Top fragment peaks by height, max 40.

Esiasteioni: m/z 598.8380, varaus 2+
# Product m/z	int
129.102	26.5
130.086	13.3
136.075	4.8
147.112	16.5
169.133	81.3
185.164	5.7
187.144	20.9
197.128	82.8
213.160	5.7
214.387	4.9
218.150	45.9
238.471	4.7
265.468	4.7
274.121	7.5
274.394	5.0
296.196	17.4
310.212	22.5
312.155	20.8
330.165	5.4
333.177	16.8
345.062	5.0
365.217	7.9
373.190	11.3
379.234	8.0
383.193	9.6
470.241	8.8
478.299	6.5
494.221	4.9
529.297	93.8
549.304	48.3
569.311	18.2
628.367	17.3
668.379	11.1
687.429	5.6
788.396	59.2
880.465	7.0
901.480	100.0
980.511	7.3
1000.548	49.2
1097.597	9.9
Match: VPVLC[Carbamidomethyl]VPVDAK (confidence 99%)
Formula: C54H93N13O15S; Calculated mass: 1195.6635 Da; Explained intensity: 89%; From protein: UspA domain protein (Fjoh_2708, A5FGE1); Measured neutral mass: 1195.661 Da; Order taken from the database: P7-V8
Peaks accounted for: 147.112 is y1, 218.150 is y2, 333.177 is y3, 529.297 is y5, 628.367 is y6, 788.396 is y7, 901.480 is y8, 1000.548 is y9, 1097.597 is y10, 549.304 is y10 2+, 197.128 is b2, 296.196 is b3, 569.311 is b5, 668.379 is b6, 129.102 is y1-H2O, 130.086 is y1-NH3, 169.133 is a2, 185.164 is internal VL-CO, 213.160 is internal VL, 274.121 is internal LC[Carbamidomethyl], 310.212 is internal PVL, 312.155 is internal PVD, 373.190 is internal VLC[Carbamidomethyl], 383.193 is internal PVDA, 470.241 is internal PVLC[Carbamidomethyl]

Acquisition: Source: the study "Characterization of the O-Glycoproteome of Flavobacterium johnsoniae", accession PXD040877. The sample was sourced from Flavobacterium johnsoniae UW101. Sample conditions: strain: UW101; extract: SDS-PAGE gel bands, trypsin digest. Digestion: trypsin. Note that the instrument was Orbitrap Fusion Lumos.